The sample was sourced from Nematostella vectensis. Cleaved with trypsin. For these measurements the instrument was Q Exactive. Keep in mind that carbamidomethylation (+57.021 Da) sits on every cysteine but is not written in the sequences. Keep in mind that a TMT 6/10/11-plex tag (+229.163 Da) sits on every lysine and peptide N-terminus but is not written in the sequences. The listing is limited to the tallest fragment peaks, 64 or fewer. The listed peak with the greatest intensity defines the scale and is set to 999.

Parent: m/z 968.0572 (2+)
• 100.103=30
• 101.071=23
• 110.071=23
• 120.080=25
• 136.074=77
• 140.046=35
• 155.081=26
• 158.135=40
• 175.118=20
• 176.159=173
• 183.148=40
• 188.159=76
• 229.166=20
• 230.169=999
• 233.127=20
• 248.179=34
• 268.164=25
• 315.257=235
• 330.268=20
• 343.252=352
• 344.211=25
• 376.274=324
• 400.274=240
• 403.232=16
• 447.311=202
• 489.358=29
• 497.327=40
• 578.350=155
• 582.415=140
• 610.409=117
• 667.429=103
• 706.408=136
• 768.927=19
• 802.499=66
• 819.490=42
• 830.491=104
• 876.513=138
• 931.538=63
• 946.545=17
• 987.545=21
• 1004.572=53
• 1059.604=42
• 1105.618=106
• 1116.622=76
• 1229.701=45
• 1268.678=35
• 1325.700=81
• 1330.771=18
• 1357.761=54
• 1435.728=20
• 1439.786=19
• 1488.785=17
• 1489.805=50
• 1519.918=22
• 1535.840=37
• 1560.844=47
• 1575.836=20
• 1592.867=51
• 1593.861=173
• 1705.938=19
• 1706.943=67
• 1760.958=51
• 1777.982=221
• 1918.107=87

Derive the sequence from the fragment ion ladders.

The precursor ion (m/z 968.0572, charge 2+) has a neutral mass of 1934.100 Da.

In the y series, reading runs from the C-terminus and begins at water plus a proton (19.018):
y1 376.274: +357.256 = K(+229.16)
y2 447.311: +71.037 = A
y3 578.350: +131.039 = M
y4 706.408: +128.058 = Q
y5 819.490: +113.082 = L/I
y6 876.513: +57.023 = G
y7 1004.572: +128.059 = Q
y8 1105.618: +101.046 = T
y9 1268.678: +163.060 = Y
y10 1325.700: +57.022 = G
y12 1535.840: +210.140 = a gap consistent with L/I + P
y13 1592.867: +57.027 = G
Gap between the last y ion and the whole peptide (MH+): 342.24 = L/I with the terminal +229.16

The b ions, taken from the N-terminus, build up from a proton (1.007):
b1 343.252: +342.245 = L/I with the terminal +229.16
b2 400.274: +57.022 = G
b3 497.327: +97.053 = P
b4 610.409: +113.082 = L/I
b5 667.429: +57.020 = G
b6 830.491: +163.062 = Y
b7 931.538: +101.047 = T
b8 1059.604: +128.066 = Q
b9 1116.622: +57.018 = G
b10 1229.701: +113.079 = L/I
b11 1357.761: +128.060 = Q
Step from the final b ion to the whole peptide (MH+ - H2O): 559.34 = a stretch that the mass alone does not identify

The matching peptide is LGPIGYTQGLQMAK; 1934.106 Da is its calculated mass. These steps cannot tell L from I.

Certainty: 99%
Identified fragments: 101.071 = imm Q; 136.074 = imm Y; 155.081 = int GP; 230.169 = intact tag; 268.164 = int GPI; 315.257 = a1; 343.252 = b1; 376.274 = y1; 400.274 = b2; 447.311 = y2; 497.327 = b3; 578.350 = y3; 582.415 = a4; 610.409 = b4; 667.429 = b5; 706.408 = y4; 802.499 = a6; 819.490 = y5; 830.491 = b6; 876.513 = y6; 931.538 = b7; 987.545 = y7-NH3; 1004.572 = y7; 1059.604 = b8; 1105.618 = y8; 1116.622 = b9; 1229.701 = b10; 1268.678 = y9; 1325.700 = y10; 1357.761 = b11; 1535.840 = y12; 1575.836 = y13-NH3; 1592.867 = y13